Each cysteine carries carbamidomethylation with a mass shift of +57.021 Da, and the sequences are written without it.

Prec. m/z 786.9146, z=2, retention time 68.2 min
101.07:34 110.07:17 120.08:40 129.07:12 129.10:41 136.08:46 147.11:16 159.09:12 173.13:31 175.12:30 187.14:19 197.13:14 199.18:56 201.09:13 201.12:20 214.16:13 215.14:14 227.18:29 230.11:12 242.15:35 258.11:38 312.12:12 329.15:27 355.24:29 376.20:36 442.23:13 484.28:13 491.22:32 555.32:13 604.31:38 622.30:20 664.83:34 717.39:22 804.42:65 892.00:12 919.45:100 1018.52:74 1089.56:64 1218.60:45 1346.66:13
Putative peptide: LLQEAVDSLLDNSR [0.99]
Modifications: none
Theoretical neutral mass: 1571.8155 Da
Precursor error: -0.5 ppm
Bond coverage: 11 of 13
Precursor neutral mass: 1571.815 Da
Residues the ladder does not order: N12-S13
Ions assigned: 919.45 = y8, 1018.52 = y9, 804.42 = y7, 1089.56 = y10, 199.18 = a2, 1218.60 = y11, 258.11 = int QE, 604.31 = y5, 376.20 = y3, 242.15 = int LQ, 101.07 = imm(Q), 664.83 = y12-H2O^2, 491.22 = y4, 173.13 = int SL-CO, 175.12 = y1, 355.24 = b3, 227.18 = b2, 329.15 = int QEA, 717.39 = y6, 201.12 = int SL, 201.09 = int EA, 1346.66 = y12, 442.23 = int LQEA, 484.28 = b4, 555.32 = b5, 214.16 = int LQ-CO, 230.11 = int QE-CO

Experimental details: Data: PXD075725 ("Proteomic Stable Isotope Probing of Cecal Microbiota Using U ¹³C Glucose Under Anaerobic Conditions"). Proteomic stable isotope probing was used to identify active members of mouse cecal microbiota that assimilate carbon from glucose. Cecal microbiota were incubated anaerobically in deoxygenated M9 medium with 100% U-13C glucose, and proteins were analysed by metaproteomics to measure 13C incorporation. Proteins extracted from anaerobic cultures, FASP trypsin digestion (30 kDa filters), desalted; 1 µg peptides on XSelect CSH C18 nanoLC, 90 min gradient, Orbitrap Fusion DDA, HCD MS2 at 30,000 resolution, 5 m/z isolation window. Conditions of this sample: organism: mouse cecal microbiota; treatment: 100% U-13C glucose labelling; medium: deoxygenated M9 medium with 0.3 g/L sodium thioglycolate; setting: anaerobic incubation. Proteins were cut into peptides with trypsin. How were the spectra acquired? On Orbitrap Fusion Lumos, using HCD.